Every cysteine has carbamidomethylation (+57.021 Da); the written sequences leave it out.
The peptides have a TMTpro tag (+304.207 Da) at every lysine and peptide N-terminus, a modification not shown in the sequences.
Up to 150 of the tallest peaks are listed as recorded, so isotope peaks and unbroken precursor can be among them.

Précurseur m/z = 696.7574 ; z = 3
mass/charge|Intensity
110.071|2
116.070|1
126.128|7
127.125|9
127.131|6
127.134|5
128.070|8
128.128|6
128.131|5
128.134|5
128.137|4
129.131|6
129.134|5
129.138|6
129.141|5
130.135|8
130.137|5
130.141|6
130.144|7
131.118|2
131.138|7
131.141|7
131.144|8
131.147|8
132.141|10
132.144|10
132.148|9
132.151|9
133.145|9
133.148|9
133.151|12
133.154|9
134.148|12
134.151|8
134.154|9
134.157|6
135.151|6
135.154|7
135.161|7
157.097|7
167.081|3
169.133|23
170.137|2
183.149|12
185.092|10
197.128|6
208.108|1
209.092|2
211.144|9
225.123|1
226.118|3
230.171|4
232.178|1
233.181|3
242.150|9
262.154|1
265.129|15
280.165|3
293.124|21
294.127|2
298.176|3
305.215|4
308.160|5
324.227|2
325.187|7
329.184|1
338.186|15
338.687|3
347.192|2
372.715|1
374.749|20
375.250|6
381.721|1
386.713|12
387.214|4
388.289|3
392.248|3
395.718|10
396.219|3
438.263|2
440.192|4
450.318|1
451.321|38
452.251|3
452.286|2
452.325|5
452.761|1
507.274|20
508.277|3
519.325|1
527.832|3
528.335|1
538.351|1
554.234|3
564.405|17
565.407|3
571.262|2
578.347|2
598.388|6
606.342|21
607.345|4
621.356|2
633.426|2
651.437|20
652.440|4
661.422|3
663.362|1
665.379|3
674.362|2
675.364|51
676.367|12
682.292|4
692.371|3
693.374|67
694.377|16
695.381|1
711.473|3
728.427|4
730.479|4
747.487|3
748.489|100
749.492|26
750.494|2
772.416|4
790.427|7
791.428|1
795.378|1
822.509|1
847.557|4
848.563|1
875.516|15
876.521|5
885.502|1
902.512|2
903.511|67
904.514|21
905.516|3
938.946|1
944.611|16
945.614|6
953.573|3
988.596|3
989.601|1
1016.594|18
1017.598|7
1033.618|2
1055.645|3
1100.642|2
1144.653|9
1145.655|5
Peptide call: SDVSPIIQPVPSIK, high, 99%
Precursor error: +0.8 ppm
Share of listed intensity explained: 84%
Cleavages seen: 13 of 13
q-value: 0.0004
Protein: Ubiquitin carboxyl-terminal hydrolase 8 (USP8, P40818)
Organism: Homo sapiens
Precursor neutral mass: 2087.250 Da
Residues the ladder does not order: none
Peak annotations:
reporter: 126.128
reporter: 127.125
reporter: 127.131
reporter: 127.134
reporter: 128.128
reporter: 128.131
reporter: 128.134
reporter: 128.137
reporter: 129.131
reporter: 129.134
reporter: 129.138
reporter: 129.141
reporter: 130.135
reporter: 130.137
reporter: 130.141
reporter: 130.144
reporter: 131.138
reporter: 131.141
reporter: 131.144
reporter: 131.147
reporter: 132.141
reporter: 132.144
reporter: 132.148
reporter: 132.151
reporter: 133.145
reporter: 133.148
reporter: 133.151
reporter: 133.154
reporter: 134.148
reporter: 134.151
reporter: 134.154
reporter: 134.157
reporter: 135.151
reporter: 135.154
reporter: 135.161
SP-CO internal: 157.097
SP-H2O internal: 167.081
PV-CO internal: 169.133
PV-CO internal iso1: 170.137
PI-CO internal: 183.149
SP internal: 185.092
PV internal: 197.128
PI internal: 211.144
QP internal: 226.118
IQ internal: 242.150
SPI-H2O internal: 280.165
SPI internal: 298.176
tag ion: 305.215
PII internal: 324.227
QPV internal: 325.187
y4++: 374.749
y4++ iso1: 375.250
b1: 392.248
y1: 451.321
PIIQ internal: 452.286
y1 iso1: 452.325
b2: 507.274
b2 iso1: 508.277
y7-H2O++: 527.832
y7-H2O++ iso1: 528.335
y2: 564.405
y2 iso1: 565.407
a3: 578.347
b3: 606.342
b3 iso1: 607.345
y3-H2O: 633.426
y3: 651.437
y3 iso1: 652.440
a4: 665.379
b4-H2O: 675.364
b4-H2O iso1: 676.367
b4: 693.374
b4 iso1: 694.377
b4 iso2: 695.381
y4-H2O: 730.479
y4: 748.489
y4 iso1: 749.492
y4 iso2: 750.494
b5-H2O: 772.416
b5: 790.427
b5 iso1: 791.428
y5: 847.557
y5 iso1: 848.563
a6: 875.516
a6 iso1: 876.521
b6-H2O: 885.502
b6: 903.511
b6 iso1: 904.514
b6 iso2: 905.516
y6: 944.611
y6 iso1: 945.614
a7: 988.596
a7 iso1: 989.601
b7: 1016.594
b7 iso1: 1017.598
y7-NH3: 1055.645
b8: 1144.653
b8 iso1: 1145.655

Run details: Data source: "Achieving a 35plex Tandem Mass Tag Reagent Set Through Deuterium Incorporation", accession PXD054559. organism=Homo sapiens. Sample details: material: cells. The sample was digested using trypsin. These are HCD spectra.